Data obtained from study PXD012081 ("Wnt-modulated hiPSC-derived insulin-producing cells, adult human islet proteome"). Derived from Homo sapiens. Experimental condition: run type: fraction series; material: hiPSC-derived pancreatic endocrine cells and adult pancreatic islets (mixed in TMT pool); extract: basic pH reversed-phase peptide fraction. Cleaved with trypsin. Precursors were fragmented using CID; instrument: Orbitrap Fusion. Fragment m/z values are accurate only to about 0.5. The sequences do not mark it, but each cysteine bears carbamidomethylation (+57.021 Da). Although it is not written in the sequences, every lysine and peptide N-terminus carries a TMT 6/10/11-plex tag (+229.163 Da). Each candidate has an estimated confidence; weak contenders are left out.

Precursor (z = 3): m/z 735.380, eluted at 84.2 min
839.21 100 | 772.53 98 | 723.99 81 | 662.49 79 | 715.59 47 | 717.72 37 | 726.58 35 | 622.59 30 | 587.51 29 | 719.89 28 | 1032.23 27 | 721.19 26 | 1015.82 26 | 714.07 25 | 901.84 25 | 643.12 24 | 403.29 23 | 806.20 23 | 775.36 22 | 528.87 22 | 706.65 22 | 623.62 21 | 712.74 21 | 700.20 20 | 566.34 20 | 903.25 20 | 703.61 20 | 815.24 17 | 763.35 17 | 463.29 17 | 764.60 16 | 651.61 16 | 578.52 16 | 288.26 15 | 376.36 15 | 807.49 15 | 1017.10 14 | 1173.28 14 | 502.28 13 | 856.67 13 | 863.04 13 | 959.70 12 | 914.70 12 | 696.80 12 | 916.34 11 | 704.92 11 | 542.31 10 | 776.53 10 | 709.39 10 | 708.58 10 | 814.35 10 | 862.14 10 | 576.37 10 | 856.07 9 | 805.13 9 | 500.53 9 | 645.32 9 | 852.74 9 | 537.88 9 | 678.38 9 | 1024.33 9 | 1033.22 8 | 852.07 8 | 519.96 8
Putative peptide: SPQTNGTTGVEQICVDIR - 0.99
Mods: only the fixed ones
Calculated mass: 2203.1106 Da
Share of listed intensity explained: 28%
Bond coverage: 10 of 17
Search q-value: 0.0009
Protein match: Neuronal membrane glycoprotein M6-b (GPM6B, Q13491)
Protein positions: 173-190
Species: Homo sapiens
Interpreted peaks: 288.26 (y2), 403.29 (y3), 502.28 (y4), 662.49 (y5), 775.36 (y6), 903.25 (y7), 566.34 (y9(2+)), 723.99 (y13(2+)), 542.31 (b3), 814.35 (b6), 651.61 (b11(2+)), 715.59 (b12(2+)), 852.07 (b14(2+)), 645.32 (y11(2+) or y5-NH3), 776.53 (y6 isotope)